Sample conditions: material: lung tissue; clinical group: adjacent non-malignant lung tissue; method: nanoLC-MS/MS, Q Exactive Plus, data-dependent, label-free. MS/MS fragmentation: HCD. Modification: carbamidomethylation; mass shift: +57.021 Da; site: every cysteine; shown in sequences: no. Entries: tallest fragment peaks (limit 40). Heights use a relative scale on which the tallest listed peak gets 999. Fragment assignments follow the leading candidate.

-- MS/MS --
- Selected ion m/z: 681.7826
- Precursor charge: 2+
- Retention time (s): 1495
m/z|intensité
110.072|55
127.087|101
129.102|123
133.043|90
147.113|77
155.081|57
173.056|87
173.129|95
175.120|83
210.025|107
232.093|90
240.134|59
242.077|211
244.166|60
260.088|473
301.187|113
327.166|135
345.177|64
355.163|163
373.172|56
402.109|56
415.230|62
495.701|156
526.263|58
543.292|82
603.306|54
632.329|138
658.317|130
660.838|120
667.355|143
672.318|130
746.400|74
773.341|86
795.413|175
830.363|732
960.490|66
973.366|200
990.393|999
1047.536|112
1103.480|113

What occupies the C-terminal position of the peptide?
Lysine, symbol K.

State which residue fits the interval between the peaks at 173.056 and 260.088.
Between the peaks lies a gap of 87.032, matching serine (S), for which the residue mass is 87.032.

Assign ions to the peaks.
- y1, 147.11
- y2, 244.17
- y3, 301.19
- y4, 415.23
- y5, 543.29
- y6, 658.32
- y7, 773.34
- y8, 830.36
- y9, 990.39
- y9^2, 495.70
- y10, 1103.48
- b2, 173.06
- b3, 260.09
- b4, 373.17
- y1-H2O, 129.10
- y5-NH3, 526.26
- y9-NH3, 973.37
- b3-H2O, 242.08
- b4-H2O, 355.16
- a3, 232.09
- a4, 345.18
- GP-CO internal, 127.09
- GP internal, 155.08
- immonium C(cam), 133.04

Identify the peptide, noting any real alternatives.
N[Deamidated]GSICGDDQNGPK
ID confidence: 0.99

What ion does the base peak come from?
The signal at m/z 990.393 corresponds to y9, namely the last 9 residues (CGDDQNGPK), charge 1+.